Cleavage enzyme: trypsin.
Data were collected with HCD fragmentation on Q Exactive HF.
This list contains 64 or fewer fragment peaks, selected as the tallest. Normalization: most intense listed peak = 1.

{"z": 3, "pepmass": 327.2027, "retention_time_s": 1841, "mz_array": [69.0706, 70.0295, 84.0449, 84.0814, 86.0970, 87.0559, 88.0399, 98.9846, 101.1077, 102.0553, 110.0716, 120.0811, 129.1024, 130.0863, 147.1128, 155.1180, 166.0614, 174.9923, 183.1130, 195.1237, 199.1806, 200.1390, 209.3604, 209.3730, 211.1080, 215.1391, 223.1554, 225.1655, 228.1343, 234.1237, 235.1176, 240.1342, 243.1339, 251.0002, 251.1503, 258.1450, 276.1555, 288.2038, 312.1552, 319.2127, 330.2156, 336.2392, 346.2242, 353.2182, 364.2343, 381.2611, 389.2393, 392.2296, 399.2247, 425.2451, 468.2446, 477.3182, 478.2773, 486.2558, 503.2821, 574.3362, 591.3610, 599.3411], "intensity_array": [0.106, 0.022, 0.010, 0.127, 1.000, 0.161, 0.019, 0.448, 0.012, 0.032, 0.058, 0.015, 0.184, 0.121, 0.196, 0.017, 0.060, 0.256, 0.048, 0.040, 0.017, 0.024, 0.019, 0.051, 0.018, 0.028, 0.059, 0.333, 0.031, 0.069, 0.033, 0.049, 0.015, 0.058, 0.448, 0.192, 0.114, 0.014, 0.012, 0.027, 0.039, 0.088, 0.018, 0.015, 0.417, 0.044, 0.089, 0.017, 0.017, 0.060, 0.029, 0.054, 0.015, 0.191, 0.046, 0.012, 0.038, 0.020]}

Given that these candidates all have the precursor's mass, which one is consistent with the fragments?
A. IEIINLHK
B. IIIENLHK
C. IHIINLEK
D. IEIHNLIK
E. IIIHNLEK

C = IHIINLEK.

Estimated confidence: 99%
Fragment assignments: 84.04 = imm. E-H2O, 84.08 = imm. K-NH3, 86.10 = imm. L/I, 87.06 = imm. N, 101.11 = imm. K, 102.06 = imm. E, 110.07 = imm. H, 129.10 = y1-H2O+, 130.09 = y1-NH3+, 147.11 = y1+, 195.12 = y3++, 200.14 = int. IN-CO, 215.14 = int. LE-CO, 223.16 = a2+, 228.13 = int. IN, 243.13 = int. LE, 251.15 = b2+, 258.15 = y2-H2O+, 276.16 = y2+, 336.24 = a3+, 346.22 = b3-H2O+, 364.23 = b3+, 389.24 = y3+, 425.25 = y7-NH3++, 477.32 = b4+, 478.28 = int. HIIN, 486.26 = y4-NH3+, 503.28 = y4+, 574.34 = b5-NH3+, 591.36 = b5+, 599.34 = y5-NH3+